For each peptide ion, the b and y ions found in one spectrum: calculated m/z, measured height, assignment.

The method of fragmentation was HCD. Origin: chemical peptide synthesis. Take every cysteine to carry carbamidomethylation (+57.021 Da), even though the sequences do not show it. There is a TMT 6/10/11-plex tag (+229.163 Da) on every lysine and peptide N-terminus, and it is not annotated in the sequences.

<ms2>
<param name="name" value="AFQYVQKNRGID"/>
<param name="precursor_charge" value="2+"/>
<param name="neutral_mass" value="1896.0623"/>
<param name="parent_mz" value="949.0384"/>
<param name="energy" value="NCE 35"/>
<mz_array>301.207 882.520 576.334 448.276 739.398 825.978 797.467 838.466 1321.743 1158.679 1059.611 1449.801 966.525 798.938 1596.870 574.294 662.395 1323.782 725.404</mz_array>
<intensity_array>999 549 529 500 500 400 370 330 250 220 190 190 180 150 150 140 90 90 80</intensity_array>
<annotation>"b1" "b11++" "b3" "b2" "b4" "b10++" "b9++" "b5" "y9" "y8" "y7" "y10" "b6" "y11++" "y11" "y5" "b7++" "b7" "y10++"</annotation>
</ms2>

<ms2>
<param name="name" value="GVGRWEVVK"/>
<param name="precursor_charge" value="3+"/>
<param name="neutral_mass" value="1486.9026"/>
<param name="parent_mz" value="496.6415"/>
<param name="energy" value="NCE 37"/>
<mz_array>376.276 475.344 574.413 300.195 457.756 703.455 386.260 443.282 889.534 507.290 556.824 287.192 445.271 601.366 599.383</mz_array>
<intensity_array>999 809 529 480 320 240 220 190 130 110 100 80 70 50 40</intensity_array>
<annotation>"y1" "y2" "y3" "b4++" "b6++" "y4" "b2" "b3" "y5" "b7++" "b8++" "b1" "y5++" "y8++" "b4"</annotation>
</ms2>

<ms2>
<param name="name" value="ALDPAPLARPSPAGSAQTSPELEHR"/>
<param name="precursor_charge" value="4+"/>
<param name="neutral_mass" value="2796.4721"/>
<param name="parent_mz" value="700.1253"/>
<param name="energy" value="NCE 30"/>
<mz_array>780.400 851.478 529.318 815.959 968.480 697.408 867.432 390.704 915.507 772.443 1009.547 312.178 434.220 743.933 554.305 567.845 966.031 175.119 659.888 683.347 1096.538 441.220 484.743 626.371 1051.043 548.773</mz_array>
<intensity_array>999 648 567 432 405 378 378 351 297 216 162 135 135 135 108 108 108 81 81 81 81 54 54 54 54 27</intensity_array>
<annotation>"y6" "b16++" "b3" "b15++" "y8" "b5" "y7" "y6++" "b17++" "b14++" "b19++" "y2" "y7++" "b13++" "y4" "b9++" "b18++" "y1" "b11++" "y5" "y9" "y3" "y8++" "b4" "y20++" "y9++"</annotation>
</ms2>

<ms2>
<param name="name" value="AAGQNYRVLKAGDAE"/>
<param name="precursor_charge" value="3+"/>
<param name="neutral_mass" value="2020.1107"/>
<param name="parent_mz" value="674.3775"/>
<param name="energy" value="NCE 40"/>
<mz_array>671.367 301.207 557.324 372.244 825.444 429.266 495.770 819.441 860.963 148.060 1031.593 219.098 834.431 675.883 545.304 601.846 462.183 594.351 796.933 1202.684 334.124</mz_array>
<intensity_array>999 838 773 709 516 451 419 387 290 258 258 193 193 161 129 129 64 64 64 64 32</intensity_array>
<annotation>"b5" "b1" "b4" "b2" "y13++" "b3" "b7++" "y6" "y14++" "y1" "y8" "y2" "b6" "y10++" "b8++" "b9++" "y5" "y9++" "y12++" "b9" "y3"</annotation>
</ms2>

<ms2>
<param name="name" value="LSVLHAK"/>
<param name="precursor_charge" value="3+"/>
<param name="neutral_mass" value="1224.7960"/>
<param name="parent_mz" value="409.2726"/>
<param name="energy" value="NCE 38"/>
<mz_array>447.313 430.286 529.355 376.276 292.690 642.439 343.254 584.372 390.252 349.232 697.456</mz_array>
<intensity_array>999 669 639 390 310 300 150 150 30 10 10</intensity_array>
<annotation>"y2" "b2" "b3" "y1" "y3++" "b4" "b1" "y3" "b5++" "y4++" "y4"</annotation>
</ms2>

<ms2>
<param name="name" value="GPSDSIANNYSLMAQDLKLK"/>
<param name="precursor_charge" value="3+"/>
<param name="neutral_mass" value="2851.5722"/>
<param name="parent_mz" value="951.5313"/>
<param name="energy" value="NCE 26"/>
<mz_array>480.355 1134.145 586.303 376.276 1182.617 489.360 1239.159 1074.729 702.936 1273.824 786.419 637.416 857.457 959.702 1202.787 998.569 287.192 846.618 601.897 759.478 802.994 884.526 1034.087 537.868 1085.542 1404.865 423.812 971.500 1283.701 1448.722 673.335 1090.629 1579.762 1335.638 471.276</mz_array>
<intensity_array>999 759 659 529 400 380 310 190 170 170 160 150 150 150 150 140 130 130 120 120 110 110 110 100 100 100 90 90 80 80 70 70 70 60 50</intensity_array>
<annotation>"y4++" "y16++" "b4" "y1" "b18++" "y2" "b19++" "y5" "y8++" "y7" "b6" "y7++" "b7" "y4" "y6" "y13++" "b1" "y3" "y6++" "y9++" "y10++" "y11++" "y14++" "y5++" "b9" "y8" "y3++" "b8" "y19++" "b12" "b5" "y15++" "b13" "b11" "b3"</annotation>
</ms2>

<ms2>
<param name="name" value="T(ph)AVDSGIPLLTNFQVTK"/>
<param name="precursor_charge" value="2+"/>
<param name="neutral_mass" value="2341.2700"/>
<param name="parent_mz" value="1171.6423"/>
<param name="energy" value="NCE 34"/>
<mz_array>1389.830 953.454 477.323 696.317 376.276 411.184 1066.609 576.392 581.290 1179.693 704.450 965.562 1646.968 851.519 840.370 482.221 1163.591 1761.995 1559.936 695.419 783.349 966.554 1276.675 1292.778 1502.914 1861.063 1932.100 1638.834</mz_array>
<intensity_array>999 509 410 320 290 290 280 230 210 180 170 170 150 130 110 100 80 70 60 50 50 40 40 40 40 40 30 10</intensity_array>
<annotation>"y10" "b7" "y2" "b4" "y1" "b1" "y7" "y3" "b3" "y8" "y4" "y6" "y13" "y5" "b6" "b2" "b9" "y14" "y12" "y10++" "b5" "y16++" "b10" "y9" "y11" "y15" "y16" "b13"</annotation>
</ms2>

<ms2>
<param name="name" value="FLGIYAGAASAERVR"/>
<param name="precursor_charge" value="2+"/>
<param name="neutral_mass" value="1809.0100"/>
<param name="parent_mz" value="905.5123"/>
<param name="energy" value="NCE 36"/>
<mz_array>377.239 547.344 490.323 660.428 175.119 823.492 430.288 768.922 894.529 1150.596 818.456 916.496 274.187 717.400 987.533 1320.702 951.550 1093.624 788.437 1022.587 1433.786 630.368 632.344 859.474 1380.736 1263.680</mz_array>
<intensity_array>999 749 519 519 320 280 250 220 190 170 160 150 140 120 120 110 100 90 70 70 60 50 40 40 40 30</intensity_array>
<annotation>"b1" "b3" "b2" "b4" "y1" "b5" "y3" "b13++" "b6" "y11" "b14++" "y9" "y2" "y6" "y10" "y13" "b7" "b9" "y7" "b8" "y14" "y5" "y12++" "y8" "b12" "y12"</annotation>
</ms2>

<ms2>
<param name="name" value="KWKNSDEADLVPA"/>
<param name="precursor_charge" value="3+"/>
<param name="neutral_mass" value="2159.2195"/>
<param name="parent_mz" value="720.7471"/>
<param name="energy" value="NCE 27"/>
<mz_array>187.108 987.567 938.033 881.491 723.937 286.176 788.459 823.977</mz_array>
<intensity_array>999 589 440 290 60 20 20 20</intensity_array>
<annotation>"y2" "b11++" "b10++" "b9++" "b6++" "y3" "b7++" "b8++"</annotation>
</ms2>

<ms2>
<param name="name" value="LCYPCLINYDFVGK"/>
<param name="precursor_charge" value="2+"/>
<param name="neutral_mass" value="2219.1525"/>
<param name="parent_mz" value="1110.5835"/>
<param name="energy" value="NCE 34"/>
<mz_array>503.285 433.297 666.348 679.434 343.254 1071.567 376.276 532.366 1036.516 794.461 1149.600 1554.819 923.432 957.524 1184.651 1541.733 1263.643 777.913 1297.735 763.401 1426.706 1457.766 1688.801 1717.882 1787.870</mz_array>
<intensity_array>999 949 879 749 589 340 320 300 240 200 190 190 160 160 120 100 80 70 40 30 30 20 20 20 10</intensity_array>
<annotation>"b2" "y2" "b3" "y4" "b1" "y7" "y1" "y3" "b6" "y5" "b7" "y11" "b5" "y6" "y8" "b10" "b8" "y11++" "y9" "b4" "b9" "y10" "b11" "y12" "b12"</annotation>
</ms2>